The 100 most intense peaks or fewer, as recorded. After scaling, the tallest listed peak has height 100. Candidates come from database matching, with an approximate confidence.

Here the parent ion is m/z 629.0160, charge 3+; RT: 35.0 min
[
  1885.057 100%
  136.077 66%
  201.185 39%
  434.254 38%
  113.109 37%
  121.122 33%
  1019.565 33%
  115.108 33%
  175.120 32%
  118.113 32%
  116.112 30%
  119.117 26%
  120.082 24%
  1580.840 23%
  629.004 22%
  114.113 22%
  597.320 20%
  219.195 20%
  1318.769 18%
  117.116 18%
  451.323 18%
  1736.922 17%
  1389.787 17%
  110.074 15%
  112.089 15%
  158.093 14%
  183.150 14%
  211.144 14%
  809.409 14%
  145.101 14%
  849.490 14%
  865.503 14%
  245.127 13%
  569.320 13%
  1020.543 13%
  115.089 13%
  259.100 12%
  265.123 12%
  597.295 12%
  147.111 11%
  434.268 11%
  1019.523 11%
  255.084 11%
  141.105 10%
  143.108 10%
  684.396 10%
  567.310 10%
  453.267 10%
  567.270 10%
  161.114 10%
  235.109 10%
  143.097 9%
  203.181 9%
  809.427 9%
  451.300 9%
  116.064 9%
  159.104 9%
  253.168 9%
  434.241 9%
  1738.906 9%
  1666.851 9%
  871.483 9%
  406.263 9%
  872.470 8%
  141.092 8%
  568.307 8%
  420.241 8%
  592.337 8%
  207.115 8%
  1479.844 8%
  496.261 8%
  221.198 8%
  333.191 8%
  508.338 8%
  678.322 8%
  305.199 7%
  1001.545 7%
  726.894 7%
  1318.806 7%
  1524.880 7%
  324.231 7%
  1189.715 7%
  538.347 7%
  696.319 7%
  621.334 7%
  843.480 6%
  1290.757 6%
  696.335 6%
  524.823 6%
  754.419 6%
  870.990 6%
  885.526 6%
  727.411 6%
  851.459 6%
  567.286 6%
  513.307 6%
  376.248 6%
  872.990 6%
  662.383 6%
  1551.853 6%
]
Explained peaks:
175.12,y1 +R
333.19,y3 +AS
496.26,y4 +Y
567.29,y5 +A
696.34,y6 +E
809.41,y7 +L
1019.57,y9 +PL
434.25,b1 +[iTRAQ8plex]-E
597.32,b2 +Y
1189.72,b7
1318.77,b8 +E
1389.79,b9 +A
158.09,y1-NH3
245.13,y2-NH3
678.32,y6-H2O
1001.55,y9-H2O
849.49,b4-NH3
406.26,a1
569.32,a2
1885.06,p
324.23,PLL internal
136.08,imm(Y)
113.11,reporter
114.11,reporter
115.11,reporter
116.11,reporter
117.12,reporter
118.11,reporter
119.12,reporter
121.12,reporter
Potential peptides:
  [iTRAQ8plex]-EYLRPLLEAYASR, confident, 99%
PTMs: an iTRAQ 8-plex tag on the N-terminus
Formula: C79[13C]7H137N22[15N]O24
Mass error: -8.0 ppm
Intensity explained: 48%
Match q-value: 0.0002
Precursor neutral mass: 1884.026 Da
Residues whose order the peaks leave open: L3-R4, P5-L6, A11-S12

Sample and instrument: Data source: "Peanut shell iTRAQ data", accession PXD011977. The origin of the sample is Arachis hypogaea. Experimental condition: run type: fraction series; material: shell; extract: high-pH reversed-phase peptide fraction; itraq channels: mixed treatment conditions. Enzyme: trypsin. Spectrometer: TripleTOF 5600.